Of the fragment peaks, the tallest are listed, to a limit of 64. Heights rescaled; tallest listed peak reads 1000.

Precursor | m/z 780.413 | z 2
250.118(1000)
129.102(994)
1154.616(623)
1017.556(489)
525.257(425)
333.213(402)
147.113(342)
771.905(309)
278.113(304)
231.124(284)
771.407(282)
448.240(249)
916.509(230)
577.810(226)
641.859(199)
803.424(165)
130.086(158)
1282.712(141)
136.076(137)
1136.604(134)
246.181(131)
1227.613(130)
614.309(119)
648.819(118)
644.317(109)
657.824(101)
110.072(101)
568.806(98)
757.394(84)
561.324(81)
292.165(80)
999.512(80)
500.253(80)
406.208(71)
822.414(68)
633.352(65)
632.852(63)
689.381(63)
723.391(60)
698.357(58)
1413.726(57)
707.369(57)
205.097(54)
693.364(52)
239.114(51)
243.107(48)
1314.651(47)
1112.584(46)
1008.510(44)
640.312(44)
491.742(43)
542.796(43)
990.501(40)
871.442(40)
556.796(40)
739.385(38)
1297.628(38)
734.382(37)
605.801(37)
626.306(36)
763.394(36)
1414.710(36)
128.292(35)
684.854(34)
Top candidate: [+57.0215]-GYKHTLNQIDSVK
Estimated probability: 70%
Alternatives: something else 30%
Peak labels: imm(H) 110.072; y1-H2O 129.102; y1-NH3 130.086; imm(Y) 136.076; y1 147.113; int HT 239.114; int NQ 243.107; y2 246.181; a2 250.118; b2 278.113; int YK 292.165; y3 333.213; b3 406.208; y4 448.240; b8-NH3^2+ 491.742; b8^2+ 500.253; b4-H2O 525.257; b9^2+ 556.796; y5 561.324; y10-H2O^2+ 568.806; y10^2+ 577.810; b10-NH3^2+ 605.801; b10^2+ 614.309; b5-H2O 626.306; y11-H2O^2+ 632.852; y11-NH3^2+ 633.352; y11^2+ 641.859; b5 644.317; b11-H2O^2+ 648.819; b11^2+ 657.824; y6 689.381; b12-H2O^2+ 698.357; y12^2+ 723.391; b6-H2O 739.385; b6 757.394; parent-H2O^2+ 771.407; parent-NH3^2+ 771.905; y7 803.424; b7 871.442; y8 916.509; y9 1017.556; b9 1112.584; y10-H2O 1136.604; y10 1154.616; b10 1227.613; y11 1282.712; b11-NH3 1297.628; b11 1314.651

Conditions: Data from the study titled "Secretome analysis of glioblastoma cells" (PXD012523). The sample comes from Homo sapiens. Sample details: strain: LN308 glioblastoma cell line; material: conditioned medium (secretome); medium: serum-free DMEM; extract: ethanol-precipitated proteins, tryptic digest. The proteins were cleaved with trypsin. Spectra from Q Exactive, fragmentation method HCD.